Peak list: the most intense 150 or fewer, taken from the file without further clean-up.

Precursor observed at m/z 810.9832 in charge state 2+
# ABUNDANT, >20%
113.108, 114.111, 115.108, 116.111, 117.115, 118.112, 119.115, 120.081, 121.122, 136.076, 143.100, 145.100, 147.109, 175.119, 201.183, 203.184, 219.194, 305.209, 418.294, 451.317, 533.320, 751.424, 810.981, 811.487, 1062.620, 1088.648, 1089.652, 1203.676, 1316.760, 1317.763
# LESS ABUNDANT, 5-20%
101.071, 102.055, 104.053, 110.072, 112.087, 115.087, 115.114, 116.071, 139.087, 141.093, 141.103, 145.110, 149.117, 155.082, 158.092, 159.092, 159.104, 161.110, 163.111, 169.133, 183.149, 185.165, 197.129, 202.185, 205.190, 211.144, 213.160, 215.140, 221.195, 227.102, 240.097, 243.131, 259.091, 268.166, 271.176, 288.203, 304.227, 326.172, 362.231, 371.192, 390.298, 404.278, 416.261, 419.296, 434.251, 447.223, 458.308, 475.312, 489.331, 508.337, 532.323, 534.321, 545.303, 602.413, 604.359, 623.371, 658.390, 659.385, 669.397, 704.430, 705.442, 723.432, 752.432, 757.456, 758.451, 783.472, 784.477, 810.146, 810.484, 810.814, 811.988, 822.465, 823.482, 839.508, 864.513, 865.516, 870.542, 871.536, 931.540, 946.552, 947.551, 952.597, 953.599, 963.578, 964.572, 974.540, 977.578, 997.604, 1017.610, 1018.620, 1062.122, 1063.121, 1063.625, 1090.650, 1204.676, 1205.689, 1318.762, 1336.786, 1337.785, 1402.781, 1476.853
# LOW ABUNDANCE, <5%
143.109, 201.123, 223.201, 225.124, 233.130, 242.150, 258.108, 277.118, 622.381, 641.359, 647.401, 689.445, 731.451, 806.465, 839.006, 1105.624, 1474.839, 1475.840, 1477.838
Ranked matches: {"[iTRAQ8plex]-LDAFLVLEQLR": "99%"}
Modified residues: an iTRAQ 8-plex tag on the N-terminus | Chemical formula: C68[13C]7H125N18[15N]O20 | Theoretical neutral mass: 1619.9553 Da | From protein: Myosin-11 (MYH11, P35749) | Organism: Homo sapiens | Measured neutral mass: 1619.952 Da | Residues whose order the peaks leave open: none
Ions assigned: 101.071 [immonium Q], 102.055 [immonium E], 112.087 [immonium R-NH3], 113.108 [reporter ion], 114.111 [reporter ion], 115.108 [reporter ion], 115.114 [reporter ion], 116.111 [reporter ion], 117.115 [reporter ion], 118.112 [reporter ion], 119.115 [reporter ion], 121.122 [reporter ion], 158.092 [y1-NH3], 175.119 [y1], 271.176 [y2-NH3], 288.203 [y2], 371.192 [int. LEQ], 390.298 [a1], 416.261 [y3], 418.294 [b1], 419.296 [b1 iso1], 447.223 [int. DAFL], 533.320 [b2], 534.321 [b2 iso1], 545.303 [y4], 604.359 [b3], 641.359 [y5-NH3], 658.390 [y5], 723.432 [a4], 751.424 [b4], 752.432 [b4 iso1], 757.456 [y6], 810.981 [p++], 811.487 [p++ iso1], 811.988 [p++ iso2], 864.513 [b5], 865.516 [b5 iso1], 870.542 [y7], 963.578 [b6], 1017.610 [y8], 1018.620 [y8 iso1], 1088.648 [y9], 1089.652 [y9 iso1], 1090.650 [y9 iso2], 1203.676 [y10], 1204.676 [y10 iso1], 1205.689 [y10 iso2]

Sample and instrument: Taxon: Homo sapiens. Sample conditions: material: uterosacral ligament connective tissue. Protease for the digest: trypsin. MS used: Q Exactive.